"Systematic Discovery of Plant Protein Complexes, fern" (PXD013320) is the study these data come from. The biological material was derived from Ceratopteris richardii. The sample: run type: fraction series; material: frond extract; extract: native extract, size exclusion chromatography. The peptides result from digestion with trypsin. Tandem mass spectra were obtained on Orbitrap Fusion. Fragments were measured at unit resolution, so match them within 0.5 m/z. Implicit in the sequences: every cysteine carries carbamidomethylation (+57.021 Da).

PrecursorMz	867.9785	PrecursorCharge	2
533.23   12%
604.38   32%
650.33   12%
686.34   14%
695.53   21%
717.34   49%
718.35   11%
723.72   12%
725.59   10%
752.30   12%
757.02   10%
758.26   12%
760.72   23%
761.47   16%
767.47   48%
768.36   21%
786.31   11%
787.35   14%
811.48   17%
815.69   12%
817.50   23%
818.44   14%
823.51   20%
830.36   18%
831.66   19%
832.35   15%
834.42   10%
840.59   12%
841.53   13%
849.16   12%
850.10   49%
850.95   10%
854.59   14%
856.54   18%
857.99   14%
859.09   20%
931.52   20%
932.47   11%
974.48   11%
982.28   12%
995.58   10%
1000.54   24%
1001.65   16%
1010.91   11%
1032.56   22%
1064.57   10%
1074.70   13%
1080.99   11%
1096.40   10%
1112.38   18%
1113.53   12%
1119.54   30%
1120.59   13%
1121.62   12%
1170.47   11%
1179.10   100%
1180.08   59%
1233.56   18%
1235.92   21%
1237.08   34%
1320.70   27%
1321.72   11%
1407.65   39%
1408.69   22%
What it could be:
1. ITISSNSTTIIADVATK | firm, 99%
Molecular formula: C74H131N19O28
Theoretical neutral mass: 1733.9411 Da
Taxon: Ceratopteris richardii
Order taken from the database: T2-I3, D13-K17
What each peak is: 533.23 y5; 604.38 y6; 686.34 b7-NH3; 717.34 y7; 718.35 y7 iso1; 786.31 b8-H2O; 787.35 b8-NH3; 811.48 y16++; 830.36 y8; 859.09 precursor-H2O++; 931.52 y9; 932.47 y9 iso1; 1000.54 b10-H2O; 1001.65 b10-H2O iso1; 1032.56 y10; 1119.54 y11; 1120.59 y11 iso1; 1233.56 y12; 1320.70 y13; 1321.72 y13 iso1; 1407.65 y14; 1408.69 y14 iso1